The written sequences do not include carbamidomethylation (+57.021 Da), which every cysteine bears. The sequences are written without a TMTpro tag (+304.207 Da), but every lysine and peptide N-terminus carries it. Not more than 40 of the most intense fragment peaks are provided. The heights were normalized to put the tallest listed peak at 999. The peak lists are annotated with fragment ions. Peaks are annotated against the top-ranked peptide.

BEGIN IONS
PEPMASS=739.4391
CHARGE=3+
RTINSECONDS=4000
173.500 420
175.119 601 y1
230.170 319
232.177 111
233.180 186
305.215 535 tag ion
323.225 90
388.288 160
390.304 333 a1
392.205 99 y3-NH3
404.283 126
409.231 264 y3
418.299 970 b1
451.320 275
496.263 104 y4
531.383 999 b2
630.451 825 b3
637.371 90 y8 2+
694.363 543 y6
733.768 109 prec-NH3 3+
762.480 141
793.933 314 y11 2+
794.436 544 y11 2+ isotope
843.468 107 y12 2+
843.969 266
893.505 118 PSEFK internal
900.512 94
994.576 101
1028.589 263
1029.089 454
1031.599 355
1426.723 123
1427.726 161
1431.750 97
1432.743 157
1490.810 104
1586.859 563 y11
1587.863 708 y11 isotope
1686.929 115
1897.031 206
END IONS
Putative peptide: LIVPSEFKPTSPHR
Estimated probability: 99%
Alternative assignments: none found
Modified residues: only the fixed ones; Molecular formula: C90[13C]14H168N22[15N]4O26; Precursor mass error: -0.9 ppm; Backbone bonds with an ion: 8 of 13; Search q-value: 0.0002; Protein: Electrogenic sodium bicarbonate cotransporter 1 (Slc4a4, Q9JI66); Location: 753-766; Taxon: Rattus norvegicus; Neutral mass: 2215.295 Da; Residues the ladder does not order: P4-E6, F7-K8, P9-T10, P12-H13

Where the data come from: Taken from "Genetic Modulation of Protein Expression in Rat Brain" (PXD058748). Sample organism: Rattus norvegicus. Recorded for this sample: material: whole brain. Digestion protease: trypsin. Precursors were fragmented using HCD; instrument: Orbitrap Fusion.